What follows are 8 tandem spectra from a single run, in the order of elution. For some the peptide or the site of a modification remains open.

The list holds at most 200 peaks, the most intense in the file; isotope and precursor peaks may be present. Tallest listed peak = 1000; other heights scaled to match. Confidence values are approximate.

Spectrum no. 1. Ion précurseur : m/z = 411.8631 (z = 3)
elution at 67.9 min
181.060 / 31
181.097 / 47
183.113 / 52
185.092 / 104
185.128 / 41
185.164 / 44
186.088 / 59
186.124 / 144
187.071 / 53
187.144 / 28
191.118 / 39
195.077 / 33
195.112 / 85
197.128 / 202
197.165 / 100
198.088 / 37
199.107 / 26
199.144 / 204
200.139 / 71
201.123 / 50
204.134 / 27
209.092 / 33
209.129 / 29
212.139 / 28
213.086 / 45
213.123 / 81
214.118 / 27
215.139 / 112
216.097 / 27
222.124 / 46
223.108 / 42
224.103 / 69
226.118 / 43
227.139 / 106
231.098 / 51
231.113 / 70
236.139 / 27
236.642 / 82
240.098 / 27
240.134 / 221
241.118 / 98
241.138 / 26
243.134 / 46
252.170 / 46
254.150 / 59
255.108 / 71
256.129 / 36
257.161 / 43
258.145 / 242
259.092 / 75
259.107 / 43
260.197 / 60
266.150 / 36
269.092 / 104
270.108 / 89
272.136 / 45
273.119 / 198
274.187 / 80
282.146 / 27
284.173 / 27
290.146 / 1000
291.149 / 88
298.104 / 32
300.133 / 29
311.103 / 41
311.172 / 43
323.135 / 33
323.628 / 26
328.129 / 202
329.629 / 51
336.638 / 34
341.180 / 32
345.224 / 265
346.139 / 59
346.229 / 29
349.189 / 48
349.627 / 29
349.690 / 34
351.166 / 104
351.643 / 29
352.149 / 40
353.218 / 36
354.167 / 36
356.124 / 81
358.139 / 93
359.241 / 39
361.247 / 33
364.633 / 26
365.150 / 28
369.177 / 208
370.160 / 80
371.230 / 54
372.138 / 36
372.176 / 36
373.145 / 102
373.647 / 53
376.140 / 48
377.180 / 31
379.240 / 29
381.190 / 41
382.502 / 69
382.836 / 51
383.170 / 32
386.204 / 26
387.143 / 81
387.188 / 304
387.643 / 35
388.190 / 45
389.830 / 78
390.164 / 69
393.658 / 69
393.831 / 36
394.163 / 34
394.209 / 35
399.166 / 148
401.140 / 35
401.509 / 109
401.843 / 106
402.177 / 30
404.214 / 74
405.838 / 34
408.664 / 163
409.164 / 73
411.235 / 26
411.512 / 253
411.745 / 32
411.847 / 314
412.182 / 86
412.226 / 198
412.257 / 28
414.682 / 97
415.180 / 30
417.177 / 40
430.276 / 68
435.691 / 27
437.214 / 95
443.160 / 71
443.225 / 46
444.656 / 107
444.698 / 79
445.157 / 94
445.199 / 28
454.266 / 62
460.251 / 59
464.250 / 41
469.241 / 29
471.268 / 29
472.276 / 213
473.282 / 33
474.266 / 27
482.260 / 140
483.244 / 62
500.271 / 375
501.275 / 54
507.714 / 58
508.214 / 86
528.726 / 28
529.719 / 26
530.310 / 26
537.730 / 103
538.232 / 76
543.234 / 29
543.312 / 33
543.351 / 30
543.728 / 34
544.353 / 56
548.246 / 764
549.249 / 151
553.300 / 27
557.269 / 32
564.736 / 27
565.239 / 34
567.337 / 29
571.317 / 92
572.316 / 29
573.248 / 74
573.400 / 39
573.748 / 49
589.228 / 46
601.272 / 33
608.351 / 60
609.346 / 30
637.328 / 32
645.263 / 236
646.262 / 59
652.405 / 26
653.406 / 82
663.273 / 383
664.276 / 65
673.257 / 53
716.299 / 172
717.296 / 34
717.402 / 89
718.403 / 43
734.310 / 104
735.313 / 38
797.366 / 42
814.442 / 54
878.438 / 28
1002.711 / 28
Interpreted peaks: 185.092 b3-H2O 2+, 185.128 int. IA, 187.071 int. AD, 215.139 int. EI-CO, 231.098 int. EE-CO, 231.113 int. E(-18.01)F-CO, 240.134 b2-H2O, 241.118 b2-NH3, 241.138 b2-H2O isotope, 243.134 int. EI, 258.145 b2, 259.092 int. EE, 259.107 int. E(-18.01)F, 272.136 y2-H2O, 273.119 y2-NH3, 290.146 y2, 291.149 y2 isotope, 298.104 int. ADE(-18.01), 323.135 y5-H2O 2+, 323.628 y5-NH3 2+, 354.167 int. EEI-H2O, 369.177 b3-H2O, 370.160 b3-NH3, 372.176 int. EEI, 387.188 b3, 388.190 b3 isotope, 437.214 y3, 472.276 a4, 473.282 a4 isotope, 482.260 b4-H2O, 483.244 b4-NH3, 500.271 b4, 501.275 b4 isotope, 548.246 y4, 549.249 y4 isotope, 553.300 b5-H2O, 645.263 y5-H2O, 646.262 y5-H2O isotope, 663.273 y5, 664.276 y5 isotope, 716.299 y6-H2O, 717.296 y6-H2O isotope, 734.310 y6, 735.313 y6 isotope, 797.366 b7
Top candidate: KEEIADE(-18.01)FDR
Estimated confidence: moderate, 75%
Other candidates: KEEIAD(-18.01)EFDR (very low, 15%)
Organism: Chlorobaculum tepidum

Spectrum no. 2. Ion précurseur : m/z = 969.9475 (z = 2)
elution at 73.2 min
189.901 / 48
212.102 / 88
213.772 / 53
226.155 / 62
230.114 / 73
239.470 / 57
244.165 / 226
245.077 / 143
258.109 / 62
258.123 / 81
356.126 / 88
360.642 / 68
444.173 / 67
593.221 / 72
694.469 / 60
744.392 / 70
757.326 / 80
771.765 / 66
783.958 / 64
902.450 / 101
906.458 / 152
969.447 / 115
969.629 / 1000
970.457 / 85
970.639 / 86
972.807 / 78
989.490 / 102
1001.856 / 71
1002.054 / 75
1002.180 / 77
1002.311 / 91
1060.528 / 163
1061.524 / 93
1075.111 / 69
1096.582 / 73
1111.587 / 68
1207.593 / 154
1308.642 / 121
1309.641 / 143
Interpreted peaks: 226.155 y2-H2O, 244.165 y2, 258.123 b2, 444.173 int. ADEQ, 744.392 y6, 902.450 y8, 969.447 precursor 2+, 989.490 y9, 1060.528 y10, 1061.524 y10 isotope, 1207.593 y11, 1308.642 y12, 1309.641 y12 isotope
Top candidate: WADEQTFASSADQEKPK isolated at M+1
Estimated confidence: very high, 99%
Other candidates: none
Mods: none; Share of listed intensity explained: 34%; Organism: Chlorobaculum tepidum

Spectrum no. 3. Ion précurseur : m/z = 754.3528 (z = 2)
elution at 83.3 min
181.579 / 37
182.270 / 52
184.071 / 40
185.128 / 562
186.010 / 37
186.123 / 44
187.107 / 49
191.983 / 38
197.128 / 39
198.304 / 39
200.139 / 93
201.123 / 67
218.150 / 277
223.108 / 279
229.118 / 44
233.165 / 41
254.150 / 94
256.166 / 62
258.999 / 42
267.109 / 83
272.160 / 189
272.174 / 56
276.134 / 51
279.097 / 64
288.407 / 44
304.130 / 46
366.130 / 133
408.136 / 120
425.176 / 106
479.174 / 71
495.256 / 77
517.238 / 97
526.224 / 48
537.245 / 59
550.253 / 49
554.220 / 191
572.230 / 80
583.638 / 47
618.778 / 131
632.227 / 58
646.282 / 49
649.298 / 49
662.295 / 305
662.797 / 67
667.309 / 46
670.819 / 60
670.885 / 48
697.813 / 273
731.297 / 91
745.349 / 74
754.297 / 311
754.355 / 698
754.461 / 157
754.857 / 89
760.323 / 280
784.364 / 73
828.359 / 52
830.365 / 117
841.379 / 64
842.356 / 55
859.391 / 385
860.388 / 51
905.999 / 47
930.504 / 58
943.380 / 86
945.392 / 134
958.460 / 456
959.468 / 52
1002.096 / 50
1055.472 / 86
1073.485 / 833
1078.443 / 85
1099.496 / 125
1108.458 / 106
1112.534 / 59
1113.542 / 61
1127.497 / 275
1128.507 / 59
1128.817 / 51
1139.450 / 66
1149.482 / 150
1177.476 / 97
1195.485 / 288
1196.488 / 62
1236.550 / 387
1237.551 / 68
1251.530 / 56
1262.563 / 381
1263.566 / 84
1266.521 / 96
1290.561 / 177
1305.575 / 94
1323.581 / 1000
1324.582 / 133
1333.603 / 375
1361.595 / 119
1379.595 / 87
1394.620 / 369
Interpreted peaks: 185.128 b2, 200.139 y2-H2O, 201.123 y2-NH3, 218.150 y2, 254.150 b3-H2O, 272.160 b3, 279.097 int. YD, 366.130 int. SYD, 495.256 y5, 537.245 y10 2+, 550.253 b5, 618.778 y11 2+, 646.282 y6, 662.295 y12 2+, 662.797 y12 2+ isotope, 697.813 y13 2+, 745.349 precursor-H2O 2+, 754.355 precursor 2+, 754.857 precursor 2+ isotope, 760.323 y7, 841.379 y8-H2O, 859.391 y8, 860.388 y8 isotope, 958.460 y9, 959.468 y9 isotope, 1055.472 y10-H2O, 1073.485 y10, 1099.496 a11, 1127.497 b11, 1128.507 b11 isotope, 1236.550 y11, 1237.551 y11 isotope, 1262.563 a12, 1263.566 a12 isotope, 1290.561 b12, 1305.575 y12-H2O, 1323.581 y12, 1324.582 y12 isotope, 1333.603 a13, 1361.595 b13, 1394.620 y13
Top candidate: LASYDVVNEGGYAK, carrying a sodium ion in place of a proton (+21.982 Da) at an undetermined site
Estimated confidence: high, 90%
Other candidates: none
Organism: Chlorobaculum tepidum

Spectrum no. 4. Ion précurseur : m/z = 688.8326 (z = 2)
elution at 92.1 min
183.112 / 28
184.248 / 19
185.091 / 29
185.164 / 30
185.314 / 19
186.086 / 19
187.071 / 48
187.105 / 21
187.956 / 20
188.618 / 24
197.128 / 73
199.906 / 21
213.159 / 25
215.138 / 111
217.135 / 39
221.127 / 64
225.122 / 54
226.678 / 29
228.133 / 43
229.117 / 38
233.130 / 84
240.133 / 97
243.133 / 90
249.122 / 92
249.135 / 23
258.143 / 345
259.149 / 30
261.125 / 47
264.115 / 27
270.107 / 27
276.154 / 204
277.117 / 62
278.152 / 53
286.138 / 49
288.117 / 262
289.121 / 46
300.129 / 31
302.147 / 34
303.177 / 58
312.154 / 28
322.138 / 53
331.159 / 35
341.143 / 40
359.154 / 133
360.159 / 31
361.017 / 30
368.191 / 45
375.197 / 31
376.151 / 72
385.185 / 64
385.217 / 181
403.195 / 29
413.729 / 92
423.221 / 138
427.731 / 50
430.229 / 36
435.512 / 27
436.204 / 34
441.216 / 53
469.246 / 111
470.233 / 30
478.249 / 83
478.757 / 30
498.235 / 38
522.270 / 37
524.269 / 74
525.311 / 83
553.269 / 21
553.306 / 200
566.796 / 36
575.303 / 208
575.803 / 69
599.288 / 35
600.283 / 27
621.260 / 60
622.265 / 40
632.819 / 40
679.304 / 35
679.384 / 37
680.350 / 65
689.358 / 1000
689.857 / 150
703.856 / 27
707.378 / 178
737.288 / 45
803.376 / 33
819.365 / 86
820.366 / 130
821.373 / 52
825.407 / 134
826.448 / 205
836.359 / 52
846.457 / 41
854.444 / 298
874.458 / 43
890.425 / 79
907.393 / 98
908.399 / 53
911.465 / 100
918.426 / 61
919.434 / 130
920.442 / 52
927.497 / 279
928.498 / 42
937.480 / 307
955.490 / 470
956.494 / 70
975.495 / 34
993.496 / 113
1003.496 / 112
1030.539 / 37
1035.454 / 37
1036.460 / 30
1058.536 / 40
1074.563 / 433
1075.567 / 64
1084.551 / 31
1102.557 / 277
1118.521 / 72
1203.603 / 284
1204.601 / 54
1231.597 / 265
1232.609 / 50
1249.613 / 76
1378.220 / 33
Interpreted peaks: 261.125 y2-NH3, 270.107 b3-H2O, 278.152 y2, 288.117 b3, 289.121 b3 isotope, 331.159 a4, 341.143 b4-H2O, 359.154 b4, 360.159 b4 isotope, 441.216 y3, 498.235 y4, 599.288 y5, 819.365 y7, 820.366 y7 isotope, 821.373 y7 2nd isotope, 918.426 y8, 919.434 y8 isotope, 920.442 y8 2nd isotope
Top candidate: TADAVVGYTGYMK isolated at M+1
Estimated confidence: high, 90%
Other candidates: none
Mods: none; Share of listed intensity explained: 12%; Organism: Chlorobaculum tepidum

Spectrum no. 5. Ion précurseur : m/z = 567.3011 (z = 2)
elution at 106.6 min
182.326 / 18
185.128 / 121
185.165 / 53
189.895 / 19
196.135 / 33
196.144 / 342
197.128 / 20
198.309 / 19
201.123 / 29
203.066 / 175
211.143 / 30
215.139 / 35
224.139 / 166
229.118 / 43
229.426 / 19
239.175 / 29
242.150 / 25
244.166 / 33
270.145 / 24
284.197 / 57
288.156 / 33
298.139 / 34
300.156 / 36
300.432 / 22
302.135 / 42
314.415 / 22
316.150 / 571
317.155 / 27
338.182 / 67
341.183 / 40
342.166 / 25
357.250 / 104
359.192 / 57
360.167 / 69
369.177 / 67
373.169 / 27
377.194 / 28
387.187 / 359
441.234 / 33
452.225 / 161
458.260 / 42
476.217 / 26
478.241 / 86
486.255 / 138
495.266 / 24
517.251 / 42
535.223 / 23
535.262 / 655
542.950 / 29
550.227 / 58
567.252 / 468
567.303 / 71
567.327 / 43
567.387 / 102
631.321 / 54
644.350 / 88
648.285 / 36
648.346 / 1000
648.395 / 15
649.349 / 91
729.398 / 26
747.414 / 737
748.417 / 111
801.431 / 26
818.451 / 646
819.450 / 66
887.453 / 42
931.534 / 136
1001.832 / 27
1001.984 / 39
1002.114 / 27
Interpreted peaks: 185.128 int. LA, 201.123 int. DL-CO, 203.066 b2, 229.118 int. DL, 284.197 int. LAV, 288.156 a3, 298.139 b3-H2O, 300.156 int. DLA, 316.150 b3, 317.155 b3 isotope, 359.192 a4, 360.167 y2-NH3, 369.177 b4-H2O, 377.194 y2, 387.187 b4, 458.260 a5, 478.241 y3, 486.255 b5, 517.251 y4-H2O, 535.262 y4, 567.303 precursor 2+, 631.321 y5-NH3, 648.346 y5, 649.349 y5 isotope, 729.398 y6-H2O, 747.414 y6, 748.417 y6 isotope, 801.431 y7-NH3, 818.451 y7, 819.450 y7 isotope, 931.534 y8
Top candidate: SDLAVIGTW(+15.99)R
Estimated confidence: moderate, 75%
Other candidates: none

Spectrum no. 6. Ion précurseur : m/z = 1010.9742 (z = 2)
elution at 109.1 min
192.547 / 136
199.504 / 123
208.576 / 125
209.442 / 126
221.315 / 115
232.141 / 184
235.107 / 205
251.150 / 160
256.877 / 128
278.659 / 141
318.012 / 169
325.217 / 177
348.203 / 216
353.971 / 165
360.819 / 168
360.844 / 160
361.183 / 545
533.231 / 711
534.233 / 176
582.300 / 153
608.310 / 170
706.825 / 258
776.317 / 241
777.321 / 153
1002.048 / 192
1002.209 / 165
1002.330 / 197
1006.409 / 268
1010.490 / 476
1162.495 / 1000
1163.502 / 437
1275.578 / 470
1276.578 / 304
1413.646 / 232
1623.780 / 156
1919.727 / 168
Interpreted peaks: 232.141 y2, 235.107 b2, 251.150 int. LH, 348.203 int. PLH, 361.183 y3, 533.231 y5, 534.233 y5 isotope, 608.310 b5, 706.825 y14 2+, 776.317 y8, 777.321 y8 isotope, 1006.409 y10, 1162.495 y12, 1163.502 y12 isotope, 1275.578 y13, 1276.578 y13 isotope
Top candidate: YAYPLHLGVTEAGDGDEGR isolated at M+1
Estimated confidence: very high, 99%
Other candidates: none
Mods: none; Share of listed intensity explained: 61%; Organism: Chlorobaculum tepidum

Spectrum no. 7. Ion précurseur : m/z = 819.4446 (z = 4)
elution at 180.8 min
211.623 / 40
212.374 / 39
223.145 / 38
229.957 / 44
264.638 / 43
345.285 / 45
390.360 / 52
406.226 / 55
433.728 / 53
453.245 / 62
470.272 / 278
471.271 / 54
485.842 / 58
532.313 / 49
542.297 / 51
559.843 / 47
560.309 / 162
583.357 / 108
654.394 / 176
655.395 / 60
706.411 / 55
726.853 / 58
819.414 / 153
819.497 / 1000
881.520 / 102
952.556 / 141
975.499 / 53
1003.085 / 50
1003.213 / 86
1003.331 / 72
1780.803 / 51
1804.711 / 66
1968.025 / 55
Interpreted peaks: 453.245 y4-NH3, 470.272 y4, 471.271 y4 isotope, 583.357 y5, 654.394 y6, 655.395 y6 isotope, 881.520 y9, 952.556 y10
Top candidate: GPYGNRFPIEEFEGKNLLFIAGGIALPPTR isolated at M+1
Estimated confidence: low, 55%
Other candidates: none

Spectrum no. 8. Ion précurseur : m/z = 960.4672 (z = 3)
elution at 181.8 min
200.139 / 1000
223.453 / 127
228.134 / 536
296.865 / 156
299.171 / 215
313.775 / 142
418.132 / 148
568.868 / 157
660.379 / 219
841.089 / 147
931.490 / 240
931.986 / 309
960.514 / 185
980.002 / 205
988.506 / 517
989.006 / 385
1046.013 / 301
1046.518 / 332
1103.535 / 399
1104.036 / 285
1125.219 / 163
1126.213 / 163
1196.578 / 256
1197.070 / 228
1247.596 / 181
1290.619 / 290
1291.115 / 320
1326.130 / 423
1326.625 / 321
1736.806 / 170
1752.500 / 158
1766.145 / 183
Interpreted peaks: 200.139 a2, 228.134 b2, 299.171 b3, 660.379 y5, 931.490 y16 2+, 931.986 y16 2+ isotope, 980.002 y17-NH3 2+, 988.506 y17 2+, 989.006 y17 2+ isotope, 1046.013 y18 2+, 1046.518 y18 2+ isotope, 1103.535 y19 2+, 1104.036 y19 2+ isotope, 1196.578 y20 2+, 1197.070 y20 2+ isotope, 1290.619 y22 2+, 1291.115 y22 2+ isotope, 1326.130 y23 2+, 1326.625 y23 2+ isotope
Top candidate: NIASTWDDNPETLLAYALDDVRETR isolated at M+1
Estimated confidence: high, 90%
Other candidates: none
Mods: none; Share of listed intensity explained: 77%; Organism: Chlorobaculum tepidum

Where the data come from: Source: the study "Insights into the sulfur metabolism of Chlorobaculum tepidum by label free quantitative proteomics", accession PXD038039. Biological source: Chlorobaculum tepidum TLS. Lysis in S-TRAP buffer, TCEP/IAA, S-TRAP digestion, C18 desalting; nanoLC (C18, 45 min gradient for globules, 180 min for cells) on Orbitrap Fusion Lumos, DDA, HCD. Experimental condition: material: whole cell lysate; time: 40 hours post incubation. Digestion was done with trypsin. MS2 fragmentation method: HCD.